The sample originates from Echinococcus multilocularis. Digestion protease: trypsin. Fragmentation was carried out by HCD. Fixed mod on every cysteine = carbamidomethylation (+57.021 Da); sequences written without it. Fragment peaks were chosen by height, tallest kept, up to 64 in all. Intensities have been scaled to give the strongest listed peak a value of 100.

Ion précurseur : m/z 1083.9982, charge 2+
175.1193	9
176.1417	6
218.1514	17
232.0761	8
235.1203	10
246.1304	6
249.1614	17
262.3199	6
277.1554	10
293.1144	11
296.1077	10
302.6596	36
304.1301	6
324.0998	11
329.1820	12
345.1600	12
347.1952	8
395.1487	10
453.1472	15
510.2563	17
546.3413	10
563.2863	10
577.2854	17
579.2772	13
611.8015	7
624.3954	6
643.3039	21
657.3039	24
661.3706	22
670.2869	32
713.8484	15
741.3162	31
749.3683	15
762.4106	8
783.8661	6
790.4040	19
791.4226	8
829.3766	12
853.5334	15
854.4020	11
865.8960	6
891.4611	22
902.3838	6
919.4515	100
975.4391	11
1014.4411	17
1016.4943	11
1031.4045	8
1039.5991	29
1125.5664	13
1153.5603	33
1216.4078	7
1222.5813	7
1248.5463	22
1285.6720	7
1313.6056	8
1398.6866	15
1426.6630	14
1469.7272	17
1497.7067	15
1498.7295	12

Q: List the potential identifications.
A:
- YILRDEEPHCLACYEAK [very strong]

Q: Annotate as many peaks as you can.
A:
218.1514 → y2
347.1952 → y3
510.2563 → y4
670.2869 → y5
741.3162 → y6
854.4020 → y7
1014.4411 → y8
1248.5463 → y10
277.1554 → b2
546.3413 → b4
661.3706 → b5
790.4040 → b6
919.4515 → b7
1016.4943 → b8
1153.5603 → b9
577.2854 → b9^2
1313.6056 → b10
657.3039 → b10^2
1426.6630 → b11
713.8484 → b11^2
1497.7067 → b12
749.3683 → b12^2
829.3766 → b13^2
975.4391 → b15^2
329.1820 → y3-H2O
902.3838 → b14-NH3^2
249.1614 → a2
762.4106 → a6
891.4611 → a7
1125.5664 → a9
1398.6866 → a11
1469.7272 → a12
232.0761 → int(AC)
235.1203 → int(PH)
293.1144 → int(YE)
296.1077 → int(CY-CO)
324.0998 → int(CY)
345.1600 → int(CLA)
395.1487 → int(PHC)
453.1472 → int(CYE)

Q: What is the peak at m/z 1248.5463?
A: Peak m/z 1248.5463 -> y10: the last 10 residues (PHCLACYEAK), charge 1+.

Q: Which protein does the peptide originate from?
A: Four and A half lim domains (A0A068Y1Z9), residues 294 to 310.

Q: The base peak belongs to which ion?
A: The signal at m/z 919.4515 is annotated b7: the first 7 residues (YILRDEE), charge 1+.